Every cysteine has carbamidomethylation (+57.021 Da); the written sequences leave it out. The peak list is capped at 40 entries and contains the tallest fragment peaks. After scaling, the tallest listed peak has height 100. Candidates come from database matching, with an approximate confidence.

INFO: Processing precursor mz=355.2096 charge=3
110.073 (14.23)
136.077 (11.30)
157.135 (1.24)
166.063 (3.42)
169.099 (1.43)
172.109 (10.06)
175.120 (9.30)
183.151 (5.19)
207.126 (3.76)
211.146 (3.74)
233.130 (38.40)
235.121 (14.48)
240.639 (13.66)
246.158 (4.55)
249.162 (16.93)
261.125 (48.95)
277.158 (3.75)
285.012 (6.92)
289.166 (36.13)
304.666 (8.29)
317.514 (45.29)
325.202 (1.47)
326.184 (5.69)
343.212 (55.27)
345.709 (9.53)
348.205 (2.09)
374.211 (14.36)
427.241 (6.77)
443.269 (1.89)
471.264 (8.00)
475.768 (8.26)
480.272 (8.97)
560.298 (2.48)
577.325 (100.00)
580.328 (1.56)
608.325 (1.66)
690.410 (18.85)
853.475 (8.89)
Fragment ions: y1 +R 175.12 | y2 +A 246.16 | y3 +P 343.21 | y3++ 172.11 | y4 +H 480.27 | y4++ 240.64 | y5 +P 577.33 | y5++ 289.17 | y6 +L 690.41 | y6++ 345.71 | y7 +Y 853.48 | y7++ 427.24 | y8++ +P 475.77 | y8+++ 317.51 | b2 +LP 211.15 | b3 +Y 374.21 | y3-H2O 325.20 | y3-NH3 326.18 | y5-NH3 560.30 | a2 183.15 | internal PA 169.10 | internal PH-CO 207.13 | internal PY-CO 233.13 | internal PH 235.12 | internal YL-CO 249.16 | internal PY 261.13 | internal YL 277.16 | internal LPH 348.21 | internal PYLP 471.26 | internal PYLPH 608.33 | H immonium 110.07 | Y immonium 136.08
Best candidate: LPYLPHPAR
Confidence: 0.99
Close rivals: none
PTMs: none
Calculated monoisotopic mass: 1062.5974 Da
Mass error: +8.9 ppm
Matched intensity: 96%
Bond coverage: 8 of 8
Taxon: Homo sapiens
Precursor neutral mass: 1062.607 Da

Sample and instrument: Sampled organism(s): Homo sapiens. Digest: trypsin. The spectra were recorded with HCD fragmentation.